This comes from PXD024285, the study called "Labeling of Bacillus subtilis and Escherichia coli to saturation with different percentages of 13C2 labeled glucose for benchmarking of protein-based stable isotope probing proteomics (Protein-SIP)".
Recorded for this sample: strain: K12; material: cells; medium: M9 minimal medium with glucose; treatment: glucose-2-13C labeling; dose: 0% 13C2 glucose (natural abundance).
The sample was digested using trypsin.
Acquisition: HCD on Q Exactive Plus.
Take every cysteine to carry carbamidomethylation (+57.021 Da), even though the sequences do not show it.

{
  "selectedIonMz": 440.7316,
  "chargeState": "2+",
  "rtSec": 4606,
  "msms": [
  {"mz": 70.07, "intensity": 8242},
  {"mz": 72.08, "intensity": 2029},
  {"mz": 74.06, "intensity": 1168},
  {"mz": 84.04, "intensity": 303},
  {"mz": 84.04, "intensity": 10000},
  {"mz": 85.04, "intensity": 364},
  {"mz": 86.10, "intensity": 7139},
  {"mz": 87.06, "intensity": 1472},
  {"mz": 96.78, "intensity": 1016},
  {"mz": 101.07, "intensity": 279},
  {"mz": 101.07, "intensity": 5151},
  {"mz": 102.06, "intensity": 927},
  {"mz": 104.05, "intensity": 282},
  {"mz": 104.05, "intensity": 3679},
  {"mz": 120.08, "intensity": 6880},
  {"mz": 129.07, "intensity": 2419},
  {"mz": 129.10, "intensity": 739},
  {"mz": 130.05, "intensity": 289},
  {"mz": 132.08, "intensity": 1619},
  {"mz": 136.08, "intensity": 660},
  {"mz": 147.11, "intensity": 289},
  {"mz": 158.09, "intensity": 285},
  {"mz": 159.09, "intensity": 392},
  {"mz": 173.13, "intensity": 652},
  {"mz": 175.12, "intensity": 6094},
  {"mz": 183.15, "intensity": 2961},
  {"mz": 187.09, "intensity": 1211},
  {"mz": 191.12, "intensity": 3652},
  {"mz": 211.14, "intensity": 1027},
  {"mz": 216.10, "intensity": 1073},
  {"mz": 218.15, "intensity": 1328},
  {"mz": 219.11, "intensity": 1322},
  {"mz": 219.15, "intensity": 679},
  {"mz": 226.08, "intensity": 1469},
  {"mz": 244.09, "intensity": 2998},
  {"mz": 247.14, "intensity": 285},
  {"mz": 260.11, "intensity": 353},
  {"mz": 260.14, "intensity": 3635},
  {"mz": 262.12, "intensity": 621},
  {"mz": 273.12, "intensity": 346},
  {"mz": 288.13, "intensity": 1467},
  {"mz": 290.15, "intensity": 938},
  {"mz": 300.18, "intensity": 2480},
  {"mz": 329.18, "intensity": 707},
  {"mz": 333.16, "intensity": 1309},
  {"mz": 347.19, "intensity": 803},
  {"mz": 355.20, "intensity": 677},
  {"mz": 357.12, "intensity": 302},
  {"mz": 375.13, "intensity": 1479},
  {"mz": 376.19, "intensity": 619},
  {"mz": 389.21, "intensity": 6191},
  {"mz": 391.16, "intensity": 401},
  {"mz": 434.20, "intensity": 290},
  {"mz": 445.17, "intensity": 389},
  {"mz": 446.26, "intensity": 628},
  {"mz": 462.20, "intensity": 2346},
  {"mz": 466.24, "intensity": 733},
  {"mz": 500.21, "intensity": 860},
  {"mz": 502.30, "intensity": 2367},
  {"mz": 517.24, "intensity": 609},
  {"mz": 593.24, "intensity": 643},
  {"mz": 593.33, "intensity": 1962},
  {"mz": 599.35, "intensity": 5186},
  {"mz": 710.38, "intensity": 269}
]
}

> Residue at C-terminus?
K, that is, lysine.

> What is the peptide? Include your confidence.
TWFVEAK 0.99

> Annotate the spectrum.
147.11 y1+
218.15 y2+
347.19 y3+
446.26 y4+
593.33 y5+
288.13 b2+
129.10 y1-H2O+
329.18 y3-H2O+
74.06 a1+
260.14 a2+
72.08 immonium V
84.04 immonium E-H2O
102.06 immonium E
120.08 immonium F
159.09 immonium W
Looks chimeric with: AFNEMQPIVDR, charge 3, m/z 440.55; its peaks: y1+ 175.12, b2+ 219.11, y2+ 290.15, b3+ 333.16, y3+ 389.21, b4+ 462.20, y4+ 502.30, b5+ 593.24, y5+ 599.35